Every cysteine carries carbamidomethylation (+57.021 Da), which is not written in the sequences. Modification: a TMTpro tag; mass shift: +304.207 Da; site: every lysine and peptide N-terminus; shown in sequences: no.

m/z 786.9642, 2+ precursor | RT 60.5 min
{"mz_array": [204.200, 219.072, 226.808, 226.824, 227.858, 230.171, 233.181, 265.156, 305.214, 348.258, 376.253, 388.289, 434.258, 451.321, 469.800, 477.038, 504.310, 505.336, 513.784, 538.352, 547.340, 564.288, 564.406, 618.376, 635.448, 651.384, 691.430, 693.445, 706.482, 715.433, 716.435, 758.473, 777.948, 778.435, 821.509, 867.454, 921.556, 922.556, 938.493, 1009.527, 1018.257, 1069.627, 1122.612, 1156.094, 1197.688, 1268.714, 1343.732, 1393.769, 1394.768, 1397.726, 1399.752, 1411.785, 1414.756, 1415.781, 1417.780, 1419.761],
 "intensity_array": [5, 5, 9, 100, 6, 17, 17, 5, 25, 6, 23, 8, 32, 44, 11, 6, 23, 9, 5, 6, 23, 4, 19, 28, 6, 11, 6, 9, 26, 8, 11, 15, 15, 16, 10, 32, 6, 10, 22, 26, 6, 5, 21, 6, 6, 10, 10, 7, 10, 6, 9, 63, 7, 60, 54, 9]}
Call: AQFTDAAIK
Confidence: 0.99
PTMs: only the fixed ones | Elemental formula: C59[13C]14H119N13[15N]4O20 | Error: -1.9 ppm | Share of listed intensity explained: 33% | Cleavages seen: 8 of 8 | Observed mass: 1571.914 Da | Stretches of unproven order: none
Identified fragments: cleaved tag at 305.21, a1 at 348.26, b1 at 376.25, y1 at 451.32, b2 at 504.31, y2 at 564.41, y3 at 635.45, b3 at 651.38, y4 at 706.48, y5 at 821.51, b5 at 867.45, y6 at 922.56, b6 at 938.49, b7 at 1009.53, y7 at 1069.63, b8 at 1122.61, y8 at 1197.69

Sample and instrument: Enzyme used for proteolysis: trypsin. Tandem mass spectra were obtained on Orbitrap Fusion Lumos.